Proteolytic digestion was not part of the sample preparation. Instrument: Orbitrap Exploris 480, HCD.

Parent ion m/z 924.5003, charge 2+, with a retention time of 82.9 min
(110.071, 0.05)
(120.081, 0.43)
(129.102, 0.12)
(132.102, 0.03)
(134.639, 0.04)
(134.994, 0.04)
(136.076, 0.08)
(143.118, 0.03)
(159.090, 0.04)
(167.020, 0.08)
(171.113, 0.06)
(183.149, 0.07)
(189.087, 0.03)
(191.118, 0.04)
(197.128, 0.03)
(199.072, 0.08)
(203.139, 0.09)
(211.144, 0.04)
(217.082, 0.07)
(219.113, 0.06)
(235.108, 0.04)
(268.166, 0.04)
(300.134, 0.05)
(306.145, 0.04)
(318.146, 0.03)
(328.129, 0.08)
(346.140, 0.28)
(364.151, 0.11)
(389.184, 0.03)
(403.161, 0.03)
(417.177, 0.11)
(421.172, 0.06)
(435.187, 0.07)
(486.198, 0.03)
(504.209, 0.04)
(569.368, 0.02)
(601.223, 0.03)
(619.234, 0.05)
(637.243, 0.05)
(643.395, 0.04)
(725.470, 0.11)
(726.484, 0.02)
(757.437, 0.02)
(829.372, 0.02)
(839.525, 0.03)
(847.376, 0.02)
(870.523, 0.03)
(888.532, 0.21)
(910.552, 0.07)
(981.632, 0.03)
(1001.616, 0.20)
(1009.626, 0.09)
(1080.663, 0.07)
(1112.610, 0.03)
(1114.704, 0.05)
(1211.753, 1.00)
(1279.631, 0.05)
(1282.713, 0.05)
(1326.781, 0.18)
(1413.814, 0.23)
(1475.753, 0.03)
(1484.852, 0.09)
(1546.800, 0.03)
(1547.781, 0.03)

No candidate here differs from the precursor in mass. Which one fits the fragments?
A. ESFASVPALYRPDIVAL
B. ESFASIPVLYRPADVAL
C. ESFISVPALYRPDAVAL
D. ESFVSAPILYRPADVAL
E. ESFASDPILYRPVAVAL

Result: E, ESFASDPILYRPVAVAL. Per candidate, the matched b and y ions number 9 for A, 9 for B, 7 for C, 6 for D and 19 for E.

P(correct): 0.99
Peak annotations:
120.081 imm(F)
132.102 y1
136.076 imm(Y)
143.118 internal VA-CO
171.113 internal VA
183.149 internal PI-CO
189.087 a2
191.118 internal FA-CO
197.128 internal PV
199.072 b2-H2O
203.139 y2
211.144 internal PI
217.082 b2
219.113 internal FA
235.108 internal SF
268.166 internal PVA
306.145 internal SFA
346.140 b3-H2O
364.151 b3
417.177 b4-H2O
421.172 internal FASD
435.187 b4
504.209 b5-H2O
569.368 y6
619.234 b6-H2O
637.243 b6
643.395 internal PILYR
725.470 y7
829.372 b8-H2O
847.376 b8
888.532 y8
1001.616 y9
1114.704 y10
1211.753 y11
1279.631 b11
1326.781 y12
1413.814 y13
1475.753 b13
1484.852 y14
1546.800 b14